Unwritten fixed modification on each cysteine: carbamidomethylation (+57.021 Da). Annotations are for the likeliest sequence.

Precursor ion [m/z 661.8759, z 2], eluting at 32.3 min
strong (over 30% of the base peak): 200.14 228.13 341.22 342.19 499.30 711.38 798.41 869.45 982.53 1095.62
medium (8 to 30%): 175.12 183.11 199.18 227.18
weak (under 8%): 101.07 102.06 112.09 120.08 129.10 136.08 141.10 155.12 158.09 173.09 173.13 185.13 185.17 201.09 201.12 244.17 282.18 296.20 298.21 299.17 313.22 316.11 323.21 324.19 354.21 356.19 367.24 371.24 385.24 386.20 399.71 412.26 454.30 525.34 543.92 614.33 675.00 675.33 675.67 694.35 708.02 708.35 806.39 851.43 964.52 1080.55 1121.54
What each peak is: immonium Q at 101.07, immonium R-NH3 at 112.09, y(1)-NH3 at 158.09, y(1) at 175.12, a(4) at 313.22, b(4)-H2O at 323.21, b(4) at 341.22, y(7)²⁺ at 399.71, b(5) at 454.30, b(6) at 525.34, y(7) at 798.41, y(8)-H2O at 851.43, y(8) at 869.45, y(9)-H2O at 964.52, y(9) at 982.53
Suggested sequence: AAVVLAHGLSQTR
Conf.: 90%
Other contenders: n/a
Chemical formula: C57H99N19O17
Share of listed intensity explained: 32%
Bond coverage: 4 of 12
From protein: Serine aminopeptidase S33 domain-containing protein (MXAN_0139, Q1DG01)
Stretches of unproven order: A1-V4, H7-T12

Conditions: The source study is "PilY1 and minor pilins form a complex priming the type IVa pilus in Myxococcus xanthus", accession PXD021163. organism=Myxococcus xanthus DK 1622. Digestion protease: trypsin. The instrument was Q Exactive.